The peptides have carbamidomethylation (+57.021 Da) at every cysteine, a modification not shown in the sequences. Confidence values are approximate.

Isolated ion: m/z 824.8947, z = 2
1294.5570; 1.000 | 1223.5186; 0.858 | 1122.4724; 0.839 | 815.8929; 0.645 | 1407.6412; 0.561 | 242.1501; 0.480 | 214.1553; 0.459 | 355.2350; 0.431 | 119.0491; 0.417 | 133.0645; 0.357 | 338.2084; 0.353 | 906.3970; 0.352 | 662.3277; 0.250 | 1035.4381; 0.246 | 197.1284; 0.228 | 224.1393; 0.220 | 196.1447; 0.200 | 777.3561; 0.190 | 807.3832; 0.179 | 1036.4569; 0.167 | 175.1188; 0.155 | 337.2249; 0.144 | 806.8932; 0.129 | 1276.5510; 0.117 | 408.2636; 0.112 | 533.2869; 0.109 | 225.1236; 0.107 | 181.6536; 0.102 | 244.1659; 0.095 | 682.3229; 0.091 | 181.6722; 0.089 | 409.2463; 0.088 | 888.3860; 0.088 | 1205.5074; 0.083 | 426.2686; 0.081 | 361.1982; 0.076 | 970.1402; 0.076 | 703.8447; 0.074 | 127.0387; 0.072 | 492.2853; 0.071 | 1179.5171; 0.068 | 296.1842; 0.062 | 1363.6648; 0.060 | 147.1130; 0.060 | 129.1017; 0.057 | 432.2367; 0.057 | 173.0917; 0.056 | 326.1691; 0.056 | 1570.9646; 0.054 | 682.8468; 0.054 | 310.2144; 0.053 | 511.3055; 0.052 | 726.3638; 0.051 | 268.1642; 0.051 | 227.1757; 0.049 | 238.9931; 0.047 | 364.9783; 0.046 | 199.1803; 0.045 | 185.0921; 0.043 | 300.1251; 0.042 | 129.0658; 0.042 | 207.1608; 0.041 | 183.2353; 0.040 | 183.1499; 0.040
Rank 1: QLLATSEEDETAWR 99%
Modified residues: none | Monoisotopic mass: 1647.7740 Da | Precursor error: +0.5 ppm | Bonds covered: 12 of 13 | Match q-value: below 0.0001 | From protein: Phthioceranic/hydroxyphthioceranic acid synthase (pks2, P9WQE9) | Residues: 1384-1397 | Protein's organism: Mycobacterium tuberculosis | Observed mass: 1647.775 Da | Order not shown by the fragments: Q1-L2
Interpreted peaks: {"173.0917": "int. AT", "175.1188": "y(1)", "199.1803": "int. LL-CO", "214.1553": "a(2)", "224.1393": "b(2)-H2O", "225.1236": "b(2)-NH3", "227.1757": "int. LL", "242.1501": "b(2)", "337.2249": "b(3)-H2O", "338.2084": "b(3)-NH3", "355.2350": "b(3)", "361.1982": "y(2)", "408.2636": "b(4)-H2O", "409.2463": "b(4)-NH3", "426.2686": "b(4)", "432.2367": "y(3)", "533.2869": "y(4)", "662.3277": "y(5)", "726.3638": "b(7)-NH3", "777.3561": "y(6)", "815.8929": "p-H2O++", "888.3860": "y(7)-H2O", "906.3970": "y(7)", "1035.4381": "y(8)", "1122.4724": "y(9)", "1205.5074": "y(10)-H2O", "1223.5186": "y(10)", "1276.5510": "y(11)-H2O", "1294.5570": "y(11)", "1407.6412": "y(12)"}

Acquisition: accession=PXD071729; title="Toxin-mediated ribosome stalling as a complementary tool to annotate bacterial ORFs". The sample comes from Mycobacterium tuberculosis H37Rv. The peptides result from digestion with trypsin. The instrument in this experiment was Orbitrap Eclipse.